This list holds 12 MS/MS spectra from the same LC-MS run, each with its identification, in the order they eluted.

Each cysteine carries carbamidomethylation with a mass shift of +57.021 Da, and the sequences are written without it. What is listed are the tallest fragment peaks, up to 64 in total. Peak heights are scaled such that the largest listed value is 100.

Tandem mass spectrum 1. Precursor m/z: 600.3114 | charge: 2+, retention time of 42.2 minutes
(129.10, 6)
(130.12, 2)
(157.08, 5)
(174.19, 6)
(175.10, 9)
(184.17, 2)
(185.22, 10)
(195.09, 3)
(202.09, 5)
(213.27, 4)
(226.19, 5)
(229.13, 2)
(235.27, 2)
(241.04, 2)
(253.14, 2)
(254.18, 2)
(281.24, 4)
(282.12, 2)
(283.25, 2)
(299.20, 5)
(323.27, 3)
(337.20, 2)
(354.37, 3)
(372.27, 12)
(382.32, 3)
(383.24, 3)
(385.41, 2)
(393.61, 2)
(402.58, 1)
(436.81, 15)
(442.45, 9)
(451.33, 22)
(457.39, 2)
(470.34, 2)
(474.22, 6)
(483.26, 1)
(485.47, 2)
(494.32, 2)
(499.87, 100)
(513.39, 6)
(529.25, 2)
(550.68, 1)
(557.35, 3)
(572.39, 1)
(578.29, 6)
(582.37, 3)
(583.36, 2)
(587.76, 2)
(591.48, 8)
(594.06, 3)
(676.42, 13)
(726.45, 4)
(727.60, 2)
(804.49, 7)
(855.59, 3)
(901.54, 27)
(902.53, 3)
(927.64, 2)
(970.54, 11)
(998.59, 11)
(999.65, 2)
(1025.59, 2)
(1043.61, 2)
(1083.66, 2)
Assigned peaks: 157.08 is y1-H2O; 174.19 is a2; 175.10 is y1; 185.22 is b2-NH3; 202.09 is b2; 281.24 is b3-H2O; 299.20 is b3; 442.45 is y4; 451.33 is y8²⁺; 499.87 is y9²⁺; 513.39 is y5; 591.48 is parent-H2O²⁺; 676.42 is y6; 804.49 is y7; 901.54 is y8; 902.53 is y8 M+1; 998.59 is y9; 999.65 is y9 M+1; 1025.59 is b10
Potential peptides: {"NSPPQYAGPIR": "99%"}

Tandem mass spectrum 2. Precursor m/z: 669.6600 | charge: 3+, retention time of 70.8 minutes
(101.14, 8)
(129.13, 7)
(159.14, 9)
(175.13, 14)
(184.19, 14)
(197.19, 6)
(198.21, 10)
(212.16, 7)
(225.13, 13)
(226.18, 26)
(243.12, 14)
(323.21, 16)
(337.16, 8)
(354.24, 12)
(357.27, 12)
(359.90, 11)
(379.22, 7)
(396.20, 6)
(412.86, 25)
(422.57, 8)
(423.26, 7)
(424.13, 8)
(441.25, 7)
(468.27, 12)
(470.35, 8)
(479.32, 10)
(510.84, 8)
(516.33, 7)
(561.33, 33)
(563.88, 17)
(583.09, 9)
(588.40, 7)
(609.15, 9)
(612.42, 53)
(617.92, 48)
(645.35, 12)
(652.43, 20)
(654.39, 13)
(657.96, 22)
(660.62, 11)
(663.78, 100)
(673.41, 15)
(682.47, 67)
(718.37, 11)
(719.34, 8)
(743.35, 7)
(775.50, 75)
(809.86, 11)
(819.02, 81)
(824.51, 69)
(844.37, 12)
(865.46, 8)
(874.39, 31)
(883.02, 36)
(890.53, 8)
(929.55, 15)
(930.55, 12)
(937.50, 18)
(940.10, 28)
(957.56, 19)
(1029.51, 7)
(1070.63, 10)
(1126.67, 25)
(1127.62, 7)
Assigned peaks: 101.14 is a1; 159.14 is imm(W); 175.13 is y1; 225.13 is b2-H2O; 226.18 is b2-NH3; 243.12 is b2; 441.25 is b4-NH3; 510.84 is y8²⁺; 516.33 is y4; 561.33 is y9²⁺; 617.92 is y10²⁺; 645.35 is y5; 663.78 is parent-H2O³⁺; 682.47 is y11²⁺; 743.35 is y6-NH3; 775.50 is y12²⁺; 819.02 is y13²⁺; 883.02 is y14²⁺; 890.53 is y7-NH3; 940.10 is y15²⁺
Potential peptides: {"QNQSWEITLFDEQGRR": "99%"}

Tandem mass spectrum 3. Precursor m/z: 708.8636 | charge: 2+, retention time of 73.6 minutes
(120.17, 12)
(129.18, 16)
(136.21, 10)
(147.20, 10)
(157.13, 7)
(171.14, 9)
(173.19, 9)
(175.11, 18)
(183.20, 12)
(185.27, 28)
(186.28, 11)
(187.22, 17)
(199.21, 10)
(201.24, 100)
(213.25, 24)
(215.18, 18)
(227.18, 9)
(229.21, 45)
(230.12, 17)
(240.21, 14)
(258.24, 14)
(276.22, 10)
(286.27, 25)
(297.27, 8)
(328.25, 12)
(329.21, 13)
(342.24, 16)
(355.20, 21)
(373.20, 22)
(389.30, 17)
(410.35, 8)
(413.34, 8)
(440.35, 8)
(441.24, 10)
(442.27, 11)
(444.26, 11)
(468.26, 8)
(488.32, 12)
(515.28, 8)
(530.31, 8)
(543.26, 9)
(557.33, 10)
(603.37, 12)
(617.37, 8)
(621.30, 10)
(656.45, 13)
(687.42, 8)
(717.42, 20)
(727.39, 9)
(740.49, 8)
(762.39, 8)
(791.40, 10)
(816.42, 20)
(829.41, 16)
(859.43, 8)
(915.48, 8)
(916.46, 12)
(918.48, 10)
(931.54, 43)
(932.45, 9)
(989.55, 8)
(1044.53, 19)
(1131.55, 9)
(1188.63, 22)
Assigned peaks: 129.18 is y1-H2O; 147.20 is y1; 201.24 is a2; 229.21 is b2; 258.24 is a3 or y2-H2O; 276.22 is y2; 286.27 is b3; 355.20 is b4-H2O; 373.20 is b4; 389.30 is y3; 468.26 is b5-H2O; 488.32 is y4; 603.37 is y5; 717.42 is y6; 816.42 is y7; 931.54 is y8; 932.45 is y8 M+1; 1044.53 is y9; 1131.55 is y10; 1188.63 is y11
Potential peptides: {"DLGSLDVNDVIEK": "99%"}

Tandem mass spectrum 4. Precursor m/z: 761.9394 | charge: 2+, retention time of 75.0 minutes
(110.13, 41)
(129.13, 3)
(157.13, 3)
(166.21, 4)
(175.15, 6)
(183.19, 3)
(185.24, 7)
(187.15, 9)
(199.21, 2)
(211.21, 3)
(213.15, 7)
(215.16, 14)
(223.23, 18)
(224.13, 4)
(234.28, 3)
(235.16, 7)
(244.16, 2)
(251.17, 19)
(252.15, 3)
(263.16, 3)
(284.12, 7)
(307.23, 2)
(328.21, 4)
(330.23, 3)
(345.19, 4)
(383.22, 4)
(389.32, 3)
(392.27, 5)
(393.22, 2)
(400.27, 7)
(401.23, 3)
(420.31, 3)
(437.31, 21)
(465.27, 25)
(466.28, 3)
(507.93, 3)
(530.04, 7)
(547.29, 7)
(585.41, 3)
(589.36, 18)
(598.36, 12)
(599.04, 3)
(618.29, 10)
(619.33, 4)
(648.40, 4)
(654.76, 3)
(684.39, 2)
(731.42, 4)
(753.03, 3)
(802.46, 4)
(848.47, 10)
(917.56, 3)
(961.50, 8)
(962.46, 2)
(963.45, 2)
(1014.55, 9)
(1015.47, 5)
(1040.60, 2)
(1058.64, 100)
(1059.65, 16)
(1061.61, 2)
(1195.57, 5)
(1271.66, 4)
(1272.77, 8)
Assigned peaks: 110.13 is imm(H); 157.13 is y1-H2O; 175.15 is y1; 187.15 is a2; 215.16 is b2; 328.21 is b3; 383.22 is y4-NH3; 400.27 is y4; 437.31 is a4; 465.27 is b4; 466.28 is b4 M+1; 547.29 is y5; 589.36 is y11-H2O²⁺; 598.36 is y11²⁺; 648.40 is y6; 753.03 is parent-H2O²⁺; 848.47 is y8; 961.50 is y9; 962.46 is y9 M+1; 1040.60 is y10-H2O; 1058.64 is y10; 1059.65 is y10 M+1; 1195.57 is y11
Potential peptides: {"TLLHPLSLTFPAGR": "99%"}

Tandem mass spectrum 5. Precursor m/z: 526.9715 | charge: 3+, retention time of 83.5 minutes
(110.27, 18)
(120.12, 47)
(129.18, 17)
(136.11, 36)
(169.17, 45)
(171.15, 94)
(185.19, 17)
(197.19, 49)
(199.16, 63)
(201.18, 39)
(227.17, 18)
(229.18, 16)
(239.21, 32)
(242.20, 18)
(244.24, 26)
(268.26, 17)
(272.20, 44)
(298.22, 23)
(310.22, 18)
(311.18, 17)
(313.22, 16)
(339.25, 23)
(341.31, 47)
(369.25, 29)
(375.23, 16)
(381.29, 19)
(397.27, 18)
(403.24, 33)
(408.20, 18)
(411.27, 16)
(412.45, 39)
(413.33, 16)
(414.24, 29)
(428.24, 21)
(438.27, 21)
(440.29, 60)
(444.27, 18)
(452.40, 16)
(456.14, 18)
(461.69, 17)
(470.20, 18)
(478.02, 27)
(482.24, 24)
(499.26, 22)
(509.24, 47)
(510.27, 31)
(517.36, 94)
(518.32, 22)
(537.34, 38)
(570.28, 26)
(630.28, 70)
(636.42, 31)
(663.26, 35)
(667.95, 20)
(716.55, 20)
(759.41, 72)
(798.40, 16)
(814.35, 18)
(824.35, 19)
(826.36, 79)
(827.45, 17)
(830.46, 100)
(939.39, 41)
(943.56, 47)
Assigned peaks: 171.15 is a2; 199.16 is b2; 272.20 is y2; 298.22 is b3; 369.25 is b4; 375.23 is b8²⁺; 403.24 is y3; 411.27 is b9²⁺; 440.29 is b5; 499.26 is y4-H2O; 517.36 is y4; 518.32 is y4 M+1; 537.34 is b6; 570.28 is y10²⁺; 630.28 is y5; 636.42 is b7; 759.41 is y6; 830.46 is y7; 943.56 is y8
Potential peptides: {"VVVAAPVIAELNMPR": "99%"}

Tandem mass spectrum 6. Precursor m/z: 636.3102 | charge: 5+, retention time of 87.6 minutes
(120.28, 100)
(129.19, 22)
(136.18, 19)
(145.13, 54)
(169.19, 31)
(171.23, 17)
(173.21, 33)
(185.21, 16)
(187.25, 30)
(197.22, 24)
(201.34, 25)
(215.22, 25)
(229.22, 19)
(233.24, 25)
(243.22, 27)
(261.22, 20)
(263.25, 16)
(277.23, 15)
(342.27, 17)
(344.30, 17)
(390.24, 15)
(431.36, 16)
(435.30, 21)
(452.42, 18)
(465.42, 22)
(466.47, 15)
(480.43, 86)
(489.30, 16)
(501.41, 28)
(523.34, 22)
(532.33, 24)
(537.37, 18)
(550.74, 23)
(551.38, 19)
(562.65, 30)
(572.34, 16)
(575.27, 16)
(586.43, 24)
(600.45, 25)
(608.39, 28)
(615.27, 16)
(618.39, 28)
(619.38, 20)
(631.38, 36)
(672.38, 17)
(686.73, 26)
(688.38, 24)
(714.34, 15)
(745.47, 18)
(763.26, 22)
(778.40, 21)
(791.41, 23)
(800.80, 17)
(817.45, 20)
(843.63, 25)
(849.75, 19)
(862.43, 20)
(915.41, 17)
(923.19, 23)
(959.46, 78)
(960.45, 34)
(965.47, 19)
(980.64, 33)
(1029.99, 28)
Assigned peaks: 120.28 is imm(F); 129.19 is y1-H2O; 136.18 is imm(Y); 145.13 is a2; 173.21 is b2; 277.23 is y2-NH3; 431.36 is y3; 435.30 is b4; 480.43 is y9²⁺; 532.33 is b5; 631.38 is b6; 763.26 is y20³⁺; 778.40 is b7; 791.41 is y7; 862.43 is y8; 915.41 is y24³⁺; 923.19 is y16²⁺; 959.46 is y9; 960.45 is y9 M+1; 980.64 is y17²⁺; 1029.99 is y18²⁺
Potential peptides: {"TAFDPVFLEVVDESYRHNVPAGSESHFK": "99%"}

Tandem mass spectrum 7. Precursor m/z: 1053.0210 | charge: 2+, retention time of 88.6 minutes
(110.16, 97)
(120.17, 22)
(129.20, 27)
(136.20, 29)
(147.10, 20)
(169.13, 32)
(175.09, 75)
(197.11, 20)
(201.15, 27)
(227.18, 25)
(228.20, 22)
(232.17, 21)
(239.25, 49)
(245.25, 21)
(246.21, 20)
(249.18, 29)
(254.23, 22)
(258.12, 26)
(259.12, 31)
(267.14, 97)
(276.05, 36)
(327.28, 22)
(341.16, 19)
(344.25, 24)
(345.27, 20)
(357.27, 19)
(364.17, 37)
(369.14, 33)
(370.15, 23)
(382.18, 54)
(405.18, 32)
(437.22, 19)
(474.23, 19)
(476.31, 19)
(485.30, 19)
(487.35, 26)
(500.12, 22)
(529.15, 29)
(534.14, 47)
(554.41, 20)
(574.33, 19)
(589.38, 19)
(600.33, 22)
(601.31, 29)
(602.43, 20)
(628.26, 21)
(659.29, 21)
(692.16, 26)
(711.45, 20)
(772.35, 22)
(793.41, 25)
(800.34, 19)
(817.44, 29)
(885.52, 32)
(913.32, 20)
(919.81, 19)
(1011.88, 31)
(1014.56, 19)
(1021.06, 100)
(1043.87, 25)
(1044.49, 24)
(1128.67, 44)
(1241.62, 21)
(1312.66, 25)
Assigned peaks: 136.20 is imm(Y); 175.09 is y1; 239.25 is a2; 249.18 is b2-H2O; 267.14 is b2; 364.17 is b3-H2O; 382.18 is b3; 529.15 is b4; 659.29 is y5; 692.16 is b5; 793.41 is b6; 885.52 is y7; 1014.56 is y8; 1043.87 is parent-H2O²⁺; 1128.67 is y9; 1241.62 is y10; 1312.66 is y11
Potential peptides: {"HEDM[+15.9949]YTAINELINKLER": "99%"}

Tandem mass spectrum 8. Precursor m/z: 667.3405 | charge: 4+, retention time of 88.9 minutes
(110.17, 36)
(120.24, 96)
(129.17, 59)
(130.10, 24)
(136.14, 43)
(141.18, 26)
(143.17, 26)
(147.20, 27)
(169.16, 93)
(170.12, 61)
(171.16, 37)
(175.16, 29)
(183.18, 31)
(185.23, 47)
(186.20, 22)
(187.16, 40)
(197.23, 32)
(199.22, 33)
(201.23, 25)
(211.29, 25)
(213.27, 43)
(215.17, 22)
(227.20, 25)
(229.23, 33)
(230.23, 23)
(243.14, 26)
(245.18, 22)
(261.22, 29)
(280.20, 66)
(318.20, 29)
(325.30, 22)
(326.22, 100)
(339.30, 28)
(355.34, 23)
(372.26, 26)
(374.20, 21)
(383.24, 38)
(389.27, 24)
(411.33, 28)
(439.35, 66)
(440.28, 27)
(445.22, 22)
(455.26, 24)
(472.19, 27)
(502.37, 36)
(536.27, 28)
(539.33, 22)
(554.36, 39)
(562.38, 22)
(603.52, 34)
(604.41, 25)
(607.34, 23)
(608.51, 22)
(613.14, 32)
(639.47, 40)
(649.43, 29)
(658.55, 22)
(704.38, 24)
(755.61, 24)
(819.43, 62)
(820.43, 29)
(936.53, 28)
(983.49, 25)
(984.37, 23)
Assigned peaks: 110.17 is imm(H); 120.24 is imm(F); 129.17 is y1-H2O; 143.17 is a2; 147.20 is y1; 261.22 is y2; 318.20 is b3; 372.26 is y3-NH3 or b4-NH3; 389.27 is y3 or b4; 502.37 is y4 or b5; 562.38 is b11²⁺; 613.14 is b12²⁺; 704.38 is y6; 819.43 is y7; 820.43 is y7 M+1
Potential peptides: {"LGFAIAHALDNTAPAVDGIDSDLQNK": "90%"}

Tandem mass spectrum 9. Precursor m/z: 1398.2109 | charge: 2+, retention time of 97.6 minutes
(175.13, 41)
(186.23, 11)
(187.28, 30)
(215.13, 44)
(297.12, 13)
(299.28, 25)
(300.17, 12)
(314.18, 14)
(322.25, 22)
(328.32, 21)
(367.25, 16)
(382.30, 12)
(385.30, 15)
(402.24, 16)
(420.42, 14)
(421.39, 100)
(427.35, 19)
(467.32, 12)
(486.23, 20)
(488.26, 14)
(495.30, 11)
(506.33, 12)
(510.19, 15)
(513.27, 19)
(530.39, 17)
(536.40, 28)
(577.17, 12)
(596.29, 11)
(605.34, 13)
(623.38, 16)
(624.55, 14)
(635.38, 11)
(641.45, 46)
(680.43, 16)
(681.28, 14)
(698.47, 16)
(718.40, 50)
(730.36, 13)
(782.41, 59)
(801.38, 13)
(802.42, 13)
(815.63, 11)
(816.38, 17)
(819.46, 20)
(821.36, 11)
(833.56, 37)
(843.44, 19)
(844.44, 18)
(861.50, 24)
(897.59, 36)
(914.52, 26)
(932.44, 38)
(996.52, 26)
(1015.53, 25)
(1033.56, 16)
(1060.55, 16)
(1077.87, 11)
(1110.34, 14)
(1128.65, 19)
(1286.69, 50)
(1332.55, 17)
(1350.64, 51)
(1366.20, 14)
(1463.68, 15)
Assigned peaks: 175.13 is y1; 187.28 is a2; 215.13 is b2; 322.25 is y2; 328.32 is b3; 367.25 is b4-H2O; 385.30 is b4; 421.39 is y3; 495.30 is b5-H2O; 513.27 is b5; 536.40 is y4; 623.38 is b6-H2O; 635.38 is y5; 641.45 is b6; 680.43 is b7-H2O; 698.47 is b7; 782.41 is y6; 833.56 is a8; 843.44 is b8-H2O; 861.50 is b8; 897.59 is y7; 914.52 is b9-H2O; 932.44 is b9; 996.52 is y8; 1015.53 is b10-H2O; 1033.56 is b10; 1128.65 is b11-H2O; 1350.64 is y11; 1463.68 is y12
Potential peptides: {"TLLGQQGYATLADIPEKVDM[+15.9949]VDVFR": "99%"}

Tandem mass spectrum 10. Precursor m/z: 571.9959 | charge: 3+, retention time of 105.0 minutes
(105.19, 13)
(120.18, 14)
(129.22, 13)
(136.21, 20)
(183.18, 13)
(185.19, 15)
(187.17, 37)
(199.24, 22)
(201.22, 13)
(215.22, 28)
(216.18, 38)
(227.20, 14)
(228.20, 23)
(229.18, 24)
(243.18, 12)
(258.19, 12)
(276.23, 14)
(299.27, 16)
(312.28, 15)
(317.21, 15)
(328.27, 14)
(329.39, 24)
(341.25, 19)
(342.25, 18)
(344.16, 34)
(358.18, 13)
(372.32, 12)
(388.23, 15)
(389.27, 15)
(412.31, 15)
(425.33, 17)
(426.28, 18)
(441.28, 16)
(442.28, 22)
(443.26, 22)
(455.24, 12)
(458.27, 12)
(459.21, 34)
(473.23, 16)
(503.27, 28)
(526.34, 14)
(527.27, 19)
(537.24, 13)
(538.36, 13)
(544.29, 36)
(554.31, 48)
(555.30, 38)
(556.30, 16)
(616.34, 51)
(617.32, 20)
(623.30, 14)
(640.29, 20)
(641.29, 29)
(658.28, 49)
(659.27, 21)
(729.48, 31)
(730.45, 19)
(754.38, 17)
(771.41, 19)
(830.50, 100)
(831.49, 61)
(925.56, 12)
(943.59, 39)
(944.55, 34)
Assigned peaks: 216.18 is b2; 258.19 is y2-H2O; 276.23 is y2; 317.21 is b3; 389.27 is y3; 503.27 is y4; 527.27 is b5-NH3; 544.29 is b5; 616.34 is y5; 617.32 is y5 M+1; 640.29 is b6-H2O; 641.29 is b6-NH3; 658.28 is b6; 659.27 is b6 M+1; 729.48 is y6; 730.45 is y6 M+1; 771.41 is b7; 830.50 is y7; 831.49 is y7 M+1; 943.59 is y8
Potential peptides: {"SQTLNNLLTLLNLEK": "99%"}

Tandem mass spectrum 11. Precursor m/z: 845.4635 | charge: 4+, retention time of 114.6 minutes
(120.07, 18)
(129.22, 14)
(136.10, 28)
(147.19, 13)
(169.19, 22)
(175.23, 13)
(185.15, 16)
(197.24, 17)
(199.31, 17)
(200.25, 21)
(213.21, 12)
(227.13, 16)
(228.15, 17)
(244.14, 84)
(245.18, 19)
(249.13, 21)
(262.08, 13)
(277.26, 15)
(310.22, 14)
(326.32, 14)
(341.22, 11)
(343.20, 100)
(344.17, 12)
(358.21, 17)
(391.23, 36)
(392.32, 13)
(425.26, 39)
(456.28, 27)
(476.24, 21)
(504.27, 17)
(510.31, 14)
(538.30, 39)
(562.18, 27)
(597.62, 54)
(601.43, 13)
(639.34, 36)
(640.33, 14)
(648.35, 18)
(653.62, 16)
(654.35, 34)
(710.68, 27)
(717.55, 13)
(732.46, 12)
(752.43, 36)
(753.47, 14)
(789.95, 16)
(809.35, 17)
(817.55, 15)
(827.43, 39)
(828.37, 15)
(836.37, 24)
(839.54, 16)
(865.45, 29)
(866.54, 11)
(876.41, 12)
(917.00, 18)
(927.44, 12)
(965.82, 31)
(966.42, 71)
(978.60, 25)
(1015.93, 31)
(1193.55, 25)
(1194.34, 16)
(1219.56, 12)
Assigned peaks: 136.10 is imm(Y); 175.23 is y1; 227.13 is b2-NH3; 228.15 is y2-H2O; 244.14 is b2; 343.20 is b3; 391.23 is y3-H2O; 392.32 is y3-H2O M+1; 456.28 is b4; 538.30 is y4; 639.34 is y5; 640.33 is y5 M+1; 752.43 is y6; 753.47 is y6 M+1; 865.45 is y7; 866.54 is y7 M+1; 978.60 is y8; 1193.55 is y22²⁺
Potential peptides: {"DQVIPVIDLPAVAGCKPETGLNILLITEYAR": "90%"}

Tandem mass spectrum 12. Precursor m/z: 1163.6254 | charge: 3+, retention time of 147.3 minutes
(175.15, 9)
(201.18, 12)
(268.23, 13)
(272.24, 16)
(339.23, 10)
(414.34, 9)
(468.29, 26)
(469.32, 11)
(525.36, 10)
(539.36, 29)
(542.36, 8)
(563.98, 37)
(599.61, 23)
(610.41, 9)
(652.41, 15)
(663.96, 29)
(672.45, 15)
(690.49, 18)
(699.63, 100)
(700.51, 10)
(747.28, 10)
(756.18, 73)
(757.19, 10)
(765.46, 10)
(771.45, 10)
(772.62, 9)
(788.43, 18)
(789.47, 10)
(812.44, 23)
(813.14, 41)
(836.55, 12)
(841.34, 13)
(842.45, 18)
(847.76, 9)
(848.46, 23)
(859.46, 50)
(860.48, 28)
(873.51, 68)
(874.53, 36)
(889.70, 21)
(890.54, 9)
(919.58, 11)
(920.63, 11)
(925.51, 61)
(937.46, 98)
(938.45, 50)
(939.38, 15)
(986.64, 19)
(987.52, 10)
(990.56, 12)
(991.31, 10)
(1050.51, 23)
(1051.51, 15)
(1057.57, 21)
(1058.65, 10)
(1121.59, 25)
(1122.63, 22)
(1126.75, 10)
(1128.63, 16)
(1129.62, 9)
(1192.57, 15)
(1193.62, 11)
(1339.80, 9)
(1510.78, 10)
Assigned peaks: 175.15 is y1; 414.34 is b4; 542.36 is b5; 563.98 is b11²⁺; 663.96 is b13²⁺; 699.63 is b14²⁺; 771.45 is b7-NH3; 788.43 is b7; 789.47 is b7 M+1; 812.44 is b16²⁺ or y15²⁺; 842.45 is b8-NH3; 847.76 is y16²⁺ or b17²⁺; 859.46 is b8; 860.48 is b8 M+1; 889.70 is b18-H2O²⁺ or y17-NH3²⁺; 937.46 is y8; 938.45 is y8 M+1; 1050.51 is y9; 1051.51 is y9 M+1; 1121.59 is y10; 1122.63 is y10 M+1; 1126.75 is b11; 1192.57 is y11; 1193.62 is y11 M+1; 1339.80 is y12; 1510.78 is b15
Potential peptides: {"QATLQM[+15.9949]VAPGIAEALIATAIGLFAAIPAVM[+15.9949]AYNR": "90%"}

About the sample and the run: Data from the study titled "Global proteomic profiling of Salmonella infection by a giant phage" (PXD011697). Recorded for this sample: organism: Salmonella enterica serovar Typhimurium; material: cells; medium: M9CA medium with glucose. The protease here was trypsin. Mass spectrometer: Orbitrap Fusion Lumos. Fragments were measured at unit resolution, so match them within 0.5 m/z.